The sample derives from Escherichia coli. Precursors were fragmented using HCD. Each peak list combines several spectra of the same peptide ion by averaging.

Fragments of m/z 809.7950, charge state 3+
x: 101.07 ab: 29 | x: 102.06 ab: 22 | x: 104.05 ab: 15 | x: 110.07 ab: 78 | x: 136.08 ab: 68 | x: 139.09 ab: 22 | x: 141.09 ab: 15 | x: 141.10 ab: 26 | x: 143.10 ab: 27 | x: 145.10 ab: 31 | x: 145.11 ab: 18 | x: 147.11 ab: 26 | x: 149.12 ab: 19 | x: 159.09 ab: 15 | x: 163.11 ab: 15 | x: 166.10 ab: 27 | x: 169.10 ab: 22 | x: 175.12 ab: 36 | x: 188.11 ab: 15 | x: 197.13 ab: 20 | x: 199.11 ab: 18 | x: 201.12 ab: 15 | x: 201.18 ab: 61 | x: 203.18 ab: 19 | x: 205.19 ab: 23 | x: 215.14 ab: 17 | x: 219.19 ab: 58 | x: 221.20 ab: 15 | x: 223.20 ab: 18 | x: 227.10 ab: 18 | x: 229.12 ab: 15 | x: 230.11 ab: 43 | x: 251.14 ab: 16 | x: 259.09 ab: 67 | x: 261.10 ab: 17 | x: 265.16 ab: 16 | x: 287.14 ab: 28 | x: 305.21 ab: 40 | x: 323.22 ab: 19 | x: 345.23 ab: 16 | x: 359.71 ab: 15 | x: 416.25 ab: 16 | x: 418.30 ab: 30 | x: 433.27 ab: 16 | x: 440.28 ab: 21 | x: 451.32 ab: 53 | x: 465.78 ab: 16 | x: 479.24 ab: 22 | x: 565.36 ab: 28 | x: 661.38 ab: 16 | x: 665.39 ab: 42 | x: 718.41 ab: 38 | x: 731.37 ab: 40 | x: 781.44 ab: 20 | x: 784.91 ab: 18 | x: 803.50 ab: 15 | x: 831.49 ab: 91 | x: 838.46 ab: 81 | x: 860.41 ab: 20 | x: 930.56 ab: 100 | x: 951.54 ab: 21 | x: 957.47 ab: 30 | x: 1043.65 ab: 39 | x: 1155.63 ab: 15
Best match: (itraq8)-LNEGLVITQGFIGSENK(itraq8)
Match confidence: 99%
Molecular formula: C94[13C]14H179N27[15N]2O33
Calculated mass: 2426.3630 Da
Explained intensity: 35%
Bonds covered: 12 of 16
Taxon: Escherichia coli
Order not shown by the fragments: N2-E3, T8-Q9, G10-F11, S14-E15
Peak labels: 101.07 imm Q; 102.06 imm E; 287.14 int(TQG); 305.21 cleaved tag; 418.30 b1; 451.32 y1; 565.36 y2; 661.38 b3; 718.41 b4; 781.44 y4; 803.50 a5; 831.49 b5; 838.46 y5; 930.56 b6; 951.54 y6; 1043.65 b7; 1155.63 y8